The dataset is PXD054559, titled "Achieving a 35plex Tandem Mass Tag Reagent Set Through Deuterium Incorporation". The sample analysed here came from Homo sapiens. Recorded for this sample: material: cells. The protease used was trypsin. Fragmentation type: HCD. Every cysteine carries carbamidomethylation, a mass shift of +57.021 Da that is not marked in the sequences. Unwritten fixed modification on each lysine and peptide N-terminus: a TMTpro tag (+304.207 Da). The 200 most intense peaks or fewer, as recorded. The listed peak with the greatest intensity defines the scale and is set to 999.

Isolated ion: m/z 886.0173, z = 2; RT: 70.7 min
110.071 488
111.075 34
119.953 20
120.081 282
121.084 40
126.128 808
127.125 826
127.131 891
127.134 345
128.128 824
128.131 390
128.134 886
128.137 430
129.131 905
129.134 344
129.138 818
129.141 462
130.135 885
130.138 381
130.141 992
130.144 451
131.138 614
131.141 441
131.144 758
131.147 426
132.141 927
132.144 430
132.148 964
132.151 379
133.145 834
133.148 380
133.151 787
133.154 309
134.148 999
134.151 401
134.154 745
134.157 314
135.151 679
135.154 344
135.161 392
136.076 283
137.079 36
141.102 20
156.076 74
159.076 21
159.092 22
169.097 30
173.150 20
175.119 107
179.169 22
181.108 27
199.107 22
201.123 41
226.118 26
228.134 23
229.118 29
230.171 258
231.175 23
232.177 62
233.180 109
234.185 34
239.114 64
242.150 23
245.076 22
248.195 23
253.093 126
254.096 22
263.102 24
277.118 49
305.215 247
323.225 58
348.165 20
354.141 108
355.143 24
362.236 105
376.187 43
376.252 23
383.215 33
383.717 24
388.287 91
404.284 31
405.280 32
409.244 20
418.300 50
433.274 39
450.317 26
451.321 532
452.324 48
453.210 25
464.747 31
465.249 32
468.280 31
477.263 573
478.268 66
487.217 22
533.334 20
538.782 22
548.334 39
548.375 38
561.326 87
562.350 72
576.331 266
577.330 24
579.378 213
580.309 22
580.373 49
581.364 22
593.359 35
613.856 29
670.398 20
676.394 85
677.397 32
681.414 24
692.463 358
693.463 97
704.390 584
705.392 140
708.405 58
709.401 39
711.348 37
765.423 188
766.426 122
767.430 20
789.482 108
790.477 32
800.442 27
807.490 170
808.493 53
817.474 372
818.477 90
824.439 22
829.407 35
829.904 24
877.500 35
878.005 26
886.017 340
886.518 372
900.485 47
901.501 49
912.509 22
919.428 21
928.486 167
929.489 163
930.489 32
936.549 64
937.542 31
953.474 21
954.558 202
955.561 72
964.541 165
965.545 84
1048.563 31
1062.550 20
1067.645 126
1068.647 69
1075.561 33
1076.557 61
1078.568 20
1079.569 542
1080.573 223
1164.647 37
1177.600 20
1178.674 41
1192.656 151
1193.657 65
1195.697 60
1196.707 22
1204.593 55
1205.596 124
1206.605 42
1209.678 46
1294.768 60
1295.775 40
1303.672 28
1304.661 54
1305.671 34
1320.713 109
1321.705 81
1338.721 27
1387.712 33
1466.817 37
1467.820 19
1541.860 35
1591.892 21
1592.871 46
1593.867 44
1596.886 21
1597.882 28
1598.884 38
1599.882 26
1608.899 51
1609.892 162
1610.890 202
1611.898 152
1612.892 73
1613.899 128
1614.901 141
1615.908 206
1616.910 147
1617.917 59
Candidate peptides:
- GDVQLFDLQK (high, 99%)
Molecular formula: C68[13C]14H133N15[15N]4O23
Theoretical neutral mass: 1770.0173 Da
From protein: Cytoplasmic dynein 2 intermediate chain 2 (DYNC2I2, Q96EX3)
Location: 458-467
Protein's organism: Homo sapiens
Measured neutral mass: 1770.020 Da
Fragment annotation: {"120.08": "immonium F", "121.08": "immonium F iso1", "126.13": "reporter ion", "127.13": "reporter ion", "127.13": "reporter ion", "127.13": "reporter ion", "128.13": "reporter ion", "128.13": "reporter ion", "128.13": "reporter ion", "128.14": "reporter ion", "129.13": "reporter ion", "129.13": "reporter ion", "129.14": "reporter ion", "129.14": "reporter ion", "130.14": "reporter ion", "130.14": "reporter ion", "130.14": "reporter ion", "130.14": "reporter ion", "131.14": "reporter ion", "131.14": "reporter ion", "131.14": "reporter ion", "131.15": "reporter ion", "132.14": "reporter ion", "132.14": "reporter ion", "132.15": "reporter ion", "132.15": "reporter ion", "133.15": "reporter ion", "133.15": "reporter ion", "133.15": "reporter ion", "133.15": "reporter ion", "134.15": "reporter ion", "134.15": "reporter ion", "134.15": "reporter ion", "134.16": "reporter ion", "135.15": "reporter ion", "135.15": "reporter ion", "135.16": "reporter ion", "201.12": "int. DL-CO", "228.13": "int. VQ", "229.12": "int. DL", "242.15": "int. QL", "263.10": "int. FD", "305.22": "tag ion", "362.24": "b1", "376.19": "int. LFD", "451.32": "y1", "452.32": "y1 iso1", "477.26": "b2", "478.27": "b2 iso1", "548.33": "a3", "562.35": "y2-NH3", "576.33": "b3", "577.33": "b3 iso1", "579.38": "y2", "676.39": "a4", "677.40": "a4 iso1", "692.46": "y3", "693.46": "y3 iso1", "704.39": "b4", "705.39": "b4 iso1", "789.48": "y4-H2O", "800.44": "b5-NH3", "807.49": "y4", "808.49": "y4 iso1", "817.47": "b5", "818.48": "b5 iso1", "877.50": "precursor-NH3^2", "878.01": "precursor-NH3^2 iso1", "886.02": "precursor^2", "886.52": "precursor^2 iso1", "936.55": "y5-H2O", "954.56": "y5", "955.56": "y5 iso1", "964.54": "b6", "965.55": "b6 iso1", "1062.55": "b7-NH3", "1067.65": "y6", "1068.65": "y6 iso1", "1079.57": "b7", "1080.57": "b7 iso1", "1178.67": "y7-NH3", "1192.66": "b8", "1193.66": "b8 iso1", "1195.70": "y7", "1196.71": "y7 iso1", "1294.77": "y8", "1295.78": "y8 iso1", "1320.71": "b9", "1321.71": "b9 iso1"}